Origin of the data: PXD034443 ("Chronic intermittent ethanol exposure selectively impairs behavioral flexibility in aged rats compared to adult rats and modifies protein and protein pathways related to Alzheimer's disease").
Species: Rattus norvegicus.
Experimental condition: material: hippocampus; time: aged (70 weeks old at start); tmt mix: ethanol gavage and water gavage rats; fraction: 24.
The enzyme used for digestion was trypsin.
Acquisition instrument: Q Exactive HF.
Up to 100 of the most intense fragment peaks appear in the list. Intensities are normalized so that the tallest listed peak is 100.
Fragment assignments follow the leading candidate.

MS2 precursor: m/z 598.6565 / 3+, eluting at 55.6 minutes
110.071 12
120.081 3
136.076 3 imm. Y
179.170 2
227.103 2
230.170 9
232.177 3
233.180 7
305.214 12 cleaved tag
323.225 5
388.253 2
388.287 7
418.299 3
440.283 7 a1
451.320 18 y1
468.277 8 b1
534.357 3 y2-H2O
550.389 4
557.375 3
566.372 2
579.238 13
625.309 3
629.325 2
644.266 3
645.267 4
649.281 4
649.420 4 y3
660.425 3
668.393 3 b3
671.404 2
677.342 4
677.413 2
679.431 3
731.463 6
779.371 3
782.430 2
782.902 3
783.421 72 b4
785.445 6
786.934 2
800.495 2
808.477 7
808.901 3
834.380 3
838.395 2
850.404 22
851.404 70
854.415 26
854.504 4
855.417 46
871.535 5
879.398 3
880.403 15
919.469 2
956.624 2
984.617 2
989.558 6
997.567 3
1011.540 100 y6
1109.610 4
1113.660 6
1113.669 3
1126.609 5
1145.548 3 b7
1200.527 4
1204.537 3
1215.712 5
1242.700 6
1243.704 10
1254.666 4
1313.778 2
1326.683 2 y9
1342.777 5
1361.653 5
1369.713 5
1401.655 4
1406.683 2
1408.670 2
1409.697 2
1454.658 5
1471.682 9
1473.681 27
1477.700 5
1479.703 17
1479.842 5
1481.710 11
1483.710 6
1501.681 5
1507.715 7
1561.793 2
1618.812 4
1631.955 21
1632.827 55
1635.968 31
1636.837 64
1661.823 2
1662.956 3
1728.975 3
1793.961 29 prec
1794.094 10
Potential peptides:
- (+304.21)-YSLDPENPTK(+304.21), carrying a sodium ion in place of a proton (+21.982 Da) at an undetermined site (0.90)
Observed mass: 1792.948 Da